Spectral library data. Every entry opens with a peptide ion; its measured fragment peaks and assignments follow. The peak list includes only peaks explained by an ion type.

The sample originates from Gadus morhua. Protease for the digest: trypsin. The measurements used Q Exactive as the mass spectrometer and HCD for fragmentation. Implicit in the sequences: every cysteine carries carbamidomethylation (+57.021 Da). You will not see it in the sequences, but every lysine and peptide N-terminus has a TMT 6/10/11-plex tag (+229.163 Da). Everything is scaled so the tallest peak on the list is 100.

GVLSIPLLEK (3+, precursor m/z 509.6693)
230.1702; I=53 "cleaved tag",
287.1915; I=6 "b1",
358.2649; I=8 "a2",
376.2755; I=48 "y1",
386.2598; I=23 "b2",
487.3075; I=8 "y2-H2O",
499.3440; I=33 "b3",
505.3182; I=62 "y2",
558.3809; I=11 "a4",
568.3655; I=46 "b4-H2O",
586.3761; I=100 "b4",
618.4023; I=67 "y3",
671.4652; I=18 "a5",
681.4497; I=16 "b5-H2O",
699.4601; I=47 "b5",
731.4868; I=23 "y4",
828.5388; I=18 "y5",
909.5964; I=5 "b7"
Reliability: near certain

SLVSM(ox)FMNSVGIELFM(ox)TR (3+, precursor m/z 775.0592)
120.0809; I=100 "imm F",
175.1188; I=15 "y1",
184.0732; I=10 "NS-H2O internal",
202.0819; I=14 "NS internal",
215.1387; I=7 "IE-CO internal",
230.1700; I=52 "cleaved tag",
243.1338; I=9 "IE internal",
276.1667; I=7 "y2",
300.1549; I=9 "GIE internal",
317.2019; I=7 "b1",
430.2855; I=27 "b2",
506.2718; I=12 "y4-CH4SO",
529.3541; I=51 "b3",
570.2704; I=12 "y4",
598.3760; I=33 "b4-H2O",
616.3863; I=33 "b4",
619.3565; I=18 "y5-CH4SO",
683.3530; I=11 "y5",
699.4235; I=25 "b5-CH4SO",
745.4113; I=12 "b5-H2O",
748.3978; I=34 "y6-CH4SO",
763.4216; I=82 "b5",
812.3963; I=18 "y6",
846.4910; I=15 "b6-CH4SO",
861.4805; I=14 "y7-CH4SO",
882.4969; I=9 "a6",
910.4898; I=50 "b6",
918.5031; I=90 "y8-CH4SO",
982.5010; I=32 "y8",
1017.5720; I=15 "y9-CH4SO",
1041.5299; I=13 "b7",
1104.5992; I=13 "y10-CH4SO",
1218.6473; I=15 "y11-CH4SO"
Reliability: near certain

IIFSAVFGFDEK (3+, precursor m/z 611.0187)
120.0810; I=100 "imm F",
177.1022; I=12 "FG-CO internal",
205.0972; I=8 "FG internal",
217.0971; I=4 "FS-H2O internal",
230.1702; I=28 "cleaved tag",
235.1076; I=3 "FS internal",
245.0766; I=2 "DE internal",
263.1025; I=4 "FD internal",
315.2591; I=5 "a1",
320.1238; I=2 "GFD internal",
343.2540; I=18 "b1",
376.2754; I=40 "y1",
456.3380; I=21 "b2",
467.1916; I=2 "FGFD internal",
487.3077; I=8 "y2-H2O",
505.3182; I=49 "y2",
602.3341; I=4 "y3-H2O",
603.4067; I=17 "b3",
620.3454; I=46 "y3",
662.4445; I=3 "a4",
672.4283; I=24 "b4-H2O",
690.4387; I=39 "b4",
733.4811; I=12 "a5",
743.4654; I=20 "b5-H2O",
761.4760; I=73 "b5",
767.4139; I=15 "y4",
806.4245; I=2 "y5-H2O",
824.4351; I=30 "y5",
832.5503; I=5 "a6",
860.5442; I=35 "b6",
971.5035; I=11 "y6",
1007.6119; I=4 "b7",
1064.6338; I=4 "b8"
Reliability: near certain

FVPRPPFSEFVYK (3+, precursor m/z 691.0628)
120.0809; I=34 "imm F",
136.0755; I=18 "imm Y",
230.1699; I=100 "cleaved tag",
349.2427; I=11 "a1",
365.2332; I=8 "b4++",
376.2749; I=46 "y1",
377.2378; I=35 "b1",
405.2464; I=18 "b5-NH3++",
448.3112; I=7 "a2",
476.3062; I=47 "b2",
539.3384; I=53 "y2",
638.4068; I=23 "y3",
643.8571; I=16 "b9++",
671.8649; I=22 "y9++",
712.4337; I=44 "b4-NH3",
717.3920; I=17 "b10++",
766.9248; I=12 "b11++",
785.4749; I=22 "y4",
798.4418; I=17 "y11++",
847.9756; I=10 "y12++",
914.5201; I=8 "y5",
1001.5490; I=16 "y6",
1245.6713; I=6 "y8",
1286.7062; I=6 "b9",
1342.7225; I=12 "y9",
1504.8472; I=15 "a11",
1532.8422; I=7 "b11"
Reliability: near certain

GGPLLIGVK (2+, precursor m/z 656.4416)
230.1703; I=100 "cleaved tag",
287.1916; I=10 "b1",
316.2184; I=5 "a2",
344.2130; I=17 "b2",
376.2755; I=46 "y1",
475.3443; I=9 "y2",
526.3552; I=19 "a4",
532.3657; I=54 "y3",
554.3500; I=32 "b4",
639.4399; I=16 "a5",
645.4496; I=29 "y4",
667.4340; I=46 "b5",
758.5341; I=11 "y5",
780.5184; I=27 "b6",
837.5399; I=18 "b7",
908.6125; I=5 "a8",
936.6081; I=12 "b8",
968.6690; I=8 "y7",
1025.6929; I=5 "y8"
Reliability: near certain